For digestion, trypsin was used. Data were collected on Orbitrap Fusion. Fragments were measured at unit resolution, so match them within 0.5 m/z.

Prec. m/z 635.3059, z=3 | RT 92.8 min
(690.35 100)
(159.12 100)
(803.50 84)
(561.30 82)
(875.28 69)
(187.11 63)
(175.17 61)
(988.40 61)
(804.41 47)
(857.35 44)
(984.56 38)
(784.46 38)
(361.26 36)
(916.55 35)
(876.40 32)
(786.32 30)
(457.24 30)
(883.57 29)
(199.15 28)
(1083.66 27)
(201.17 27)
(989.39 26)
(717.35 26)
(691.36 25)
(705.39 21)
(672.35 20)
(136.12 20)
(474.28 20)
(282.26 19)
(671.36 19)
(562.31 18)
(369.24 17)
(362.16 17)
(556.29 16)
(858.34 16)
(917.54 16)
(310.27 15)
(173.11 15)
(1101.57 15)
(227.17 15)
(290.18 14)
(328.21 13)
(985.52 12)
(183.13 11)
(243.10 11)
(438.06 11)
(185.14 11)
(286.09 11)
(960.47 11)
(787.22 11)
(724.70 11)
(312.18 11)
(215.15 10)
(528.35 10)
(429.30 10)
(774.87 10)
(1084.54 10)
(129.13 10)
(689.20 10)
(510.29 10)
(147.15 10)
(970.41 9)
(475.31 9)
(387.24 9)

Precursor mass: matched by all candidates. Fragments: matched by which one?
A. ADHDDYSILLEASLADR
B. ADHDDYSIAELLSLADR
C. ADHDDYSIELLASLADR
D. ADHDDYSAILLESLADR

D
For the b and y ions, the match counts are 12 for A, 13 for B, 13 for C and 15 for D.

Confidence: secure, 99%
Fragment matches:
690.35	y6
159.12	a2
803.50	y7
561.30	y5
875.28	b8
187.11	b2
175.17	y1
988.40	b9
857.35	b8-H2O
361.26	y3
916.55	y8
876.40	b8 isotope
786.32	b7-H2O
457.24	y4-NH3
1083.66	y10-NH3
989.39	b9 isotope
717.35	b6
691.36	y6 isotope
672.35	b12++ or y6-H2O
136.12	Imm-Y
474.28	y4
562.31	y5 isotope
858.34	b8-H2O isotope
917.54	y8 isotope
1101.57	b10
290.18	y2
438.06	b8++
787.22	b7-H2O isotope
429.30	b8-H2O++
1084.54	y10-NH3 isotope
970.41	b9-H2O